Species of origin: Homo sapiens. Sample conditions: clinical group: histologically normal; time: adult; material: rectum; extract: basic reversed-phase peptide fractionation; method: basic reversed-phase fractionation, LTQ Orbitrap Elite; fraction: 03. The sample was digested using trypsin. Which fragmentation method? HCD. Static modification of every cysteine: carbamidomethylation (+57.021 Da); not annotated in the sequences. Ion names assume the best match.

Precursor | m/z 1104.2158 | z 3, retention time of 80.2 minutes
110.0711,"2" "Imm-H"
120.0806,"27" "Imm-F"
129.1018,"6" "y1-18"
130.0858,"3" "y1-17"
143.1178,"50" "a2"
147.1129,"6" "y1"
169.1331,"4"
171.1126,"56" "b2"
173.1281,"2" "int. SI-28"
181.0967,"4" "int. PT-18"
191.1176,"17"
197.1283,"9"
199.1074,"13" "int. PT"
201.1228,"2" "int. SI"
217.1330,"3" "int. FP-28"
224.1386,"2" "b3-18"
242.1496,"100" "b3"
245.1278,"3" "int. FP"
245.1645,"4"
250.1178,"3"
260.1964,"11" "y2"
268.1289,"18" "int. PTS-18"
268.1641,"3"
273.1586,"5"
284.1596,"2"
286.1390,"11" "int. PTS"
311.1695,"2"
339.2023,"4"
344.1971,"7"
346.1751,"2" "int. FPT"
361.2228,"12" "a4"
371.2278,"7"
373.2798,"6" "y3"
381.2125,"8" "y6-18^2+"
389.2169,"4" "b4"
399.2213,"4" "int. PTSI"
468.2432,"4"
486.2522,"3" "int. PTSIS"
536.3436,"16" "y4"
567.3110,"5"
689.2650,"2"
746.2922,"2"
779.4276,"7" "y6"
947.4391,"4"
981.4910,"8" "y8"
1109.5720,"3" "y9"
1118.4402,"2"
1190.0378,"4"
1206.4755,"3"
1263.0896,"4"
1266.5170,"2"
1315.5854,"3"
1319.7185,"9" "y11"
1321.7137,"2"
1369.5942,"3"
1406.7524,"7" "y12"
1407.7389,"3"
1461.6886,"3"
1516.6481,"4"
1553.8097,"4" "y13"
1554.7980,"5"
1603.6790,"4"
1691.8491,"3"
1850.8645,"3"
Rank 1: GIAFPTSISVNNCVCHFSPLKSDQDYILK, 0.90
Modified residues: only the fixed ones
Precursor mass error: +2.8 ppm
Backbone bonds with an ion: 13 of 28
Taxon: Homo sapiens
Precursor neutral mass: 3309.626 Da